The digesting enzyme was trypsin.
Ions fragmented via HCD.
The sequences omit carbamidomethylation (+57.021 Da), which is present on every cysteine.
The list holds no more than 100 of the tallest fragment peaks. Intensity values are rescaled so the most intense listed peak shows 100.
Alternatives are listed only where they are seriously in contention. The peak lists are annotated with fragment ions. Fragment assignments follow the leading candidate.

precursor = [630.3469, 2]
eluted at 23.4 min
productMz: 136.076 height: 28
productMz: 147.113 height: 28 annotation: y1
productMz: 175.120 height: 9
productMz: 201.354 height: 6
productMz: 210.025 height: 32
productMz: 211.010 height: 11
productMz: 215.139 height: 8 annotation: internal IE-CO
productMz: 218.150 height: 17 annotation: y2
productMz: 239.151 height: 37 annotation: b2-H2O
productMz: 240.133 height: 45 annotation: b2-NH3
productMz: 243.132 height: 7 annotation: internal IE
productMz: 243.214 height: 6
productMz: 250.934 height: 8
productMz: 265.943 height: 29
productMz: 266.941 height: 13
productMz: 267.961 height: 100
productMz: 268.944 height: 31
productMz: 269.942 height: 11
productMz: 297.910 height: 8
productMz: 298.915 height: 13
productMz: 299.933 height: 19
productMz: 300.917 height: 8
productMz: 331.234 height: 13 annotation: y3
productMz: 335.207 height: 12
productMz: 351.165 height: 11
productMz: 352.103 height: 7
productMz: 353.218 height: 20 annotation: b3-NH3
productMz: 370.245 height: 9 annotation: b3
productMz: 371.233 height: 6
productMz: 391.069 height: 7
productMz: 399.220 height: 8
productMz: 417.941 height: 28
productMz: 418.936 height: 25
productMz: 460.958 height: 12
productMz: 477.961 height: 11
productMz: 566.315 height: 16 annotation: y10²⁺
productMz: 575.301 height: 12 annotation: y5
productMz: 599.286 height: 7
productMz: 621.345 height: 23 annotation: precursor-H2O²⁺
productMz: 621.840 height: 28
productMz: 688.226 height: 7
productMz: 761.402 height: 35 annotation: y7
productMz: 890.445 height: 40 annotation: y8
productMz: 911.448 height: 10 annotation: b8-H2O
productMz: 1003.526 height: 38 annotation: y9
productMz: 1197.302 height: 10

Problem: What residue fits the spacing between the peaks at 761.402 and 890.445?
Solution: Peak-to-peak difference 129.043; matches glutamate (E), residue mass 129.043.

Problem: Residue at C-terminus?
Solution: It is lysine (K).

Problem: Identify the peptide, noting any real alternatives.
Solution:
1) QKIESVEDLAK | almost certain, 99%

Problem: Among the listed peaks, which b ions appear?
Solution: b3.

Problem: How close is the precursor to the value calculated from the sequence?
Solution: Calc. m/z 630.3457, error +1.9 ppm.

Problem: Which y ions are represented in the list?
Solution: y1, y2, y3, y5, y7, y8, y9 and y10.

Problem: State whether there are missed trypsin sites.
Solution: Missed cleavage count: 1; located after K2.